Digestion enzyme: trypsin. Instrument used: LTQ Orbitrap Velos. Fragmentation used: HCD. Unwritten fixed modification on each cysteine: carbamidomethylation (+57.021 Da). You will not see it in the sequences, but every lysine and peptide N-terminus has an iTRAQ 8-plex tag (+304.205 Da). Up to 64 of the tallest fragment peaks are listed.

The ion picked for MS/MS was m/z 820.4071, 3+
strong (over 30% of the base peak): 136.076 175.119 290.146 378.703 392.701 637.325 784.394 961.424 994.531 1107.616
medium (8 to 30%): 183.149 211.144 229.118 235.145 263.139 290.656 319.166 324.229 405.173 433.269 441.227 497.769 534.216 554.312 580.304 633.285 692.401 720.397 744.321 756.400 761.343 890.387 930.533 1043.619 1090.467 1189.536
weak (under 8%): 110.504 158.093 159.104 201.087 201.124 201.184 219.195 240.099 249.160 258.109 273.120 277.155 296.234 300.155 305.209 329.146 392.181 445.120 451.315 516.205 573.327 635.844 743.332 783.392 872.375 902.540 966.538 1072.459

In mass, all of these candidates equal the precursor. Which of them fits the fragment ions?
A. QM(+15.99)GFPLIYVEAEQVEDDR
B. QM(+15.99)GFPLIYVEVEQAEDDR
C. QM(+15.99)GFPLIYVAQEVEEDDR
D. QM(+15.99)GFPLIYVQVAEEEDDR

A fits best. Ion types: b and y; matched: 16 for A, 13 for B, 12 for C and 12 for D.

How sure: 0.99
Labelled peaks: 175.119: y1+ +R, 290.146: y2+ +D, 405.173: y3+ +D, 534.216: y4+ +E, 633.285: y5+ +V, 761.343: y6+ +Q, 890.387: y7+ +E, 961.424: y8+ +A, 1090.467: y9+ +E, 1189.536: y10+ +V, 433.269: b1+ +Q, 580.304: b2+ +M(+15.99), 637.325: b3+ +G, 784.394: b4+ +F, 994.531: b6+ +PL, 1107.616: b7+ +I, 158.093: y1-NH3+, 273.120: y2-NH3+, 516.205: y4-H2O+, 743.332: y6-H2O+, 744.321: y6-NH3+, 872.375: y7-H2O+, 1072.459: y9-H2O+, 573.327: b3-CH4SO+, 720.397: b4-CH4SO+, 930.533: b6-CH4SO+, 1043.619: b7-CH4SO+, 756.400: a4+, 966.538: a6+, 183.149: internal-PL-CO, 201.087: internal-EA, 201.124: internal-VE-CO, 211.144: internal-PL, 229.118: internal-VE, 235.145: internal-YV-CO, 240.099: internal-EQ-H2O, 249.160: internal-IY-CO, 258.109: internal-EQ, 263.139: internal-YV, 277.155: internal-IY, 300.155: internal-VEA, 324.229: internal-PLI, 329.146: internal-AEQ, 392.181: internal-YVE, 136.076: Imm-Y, 305.209: whole tag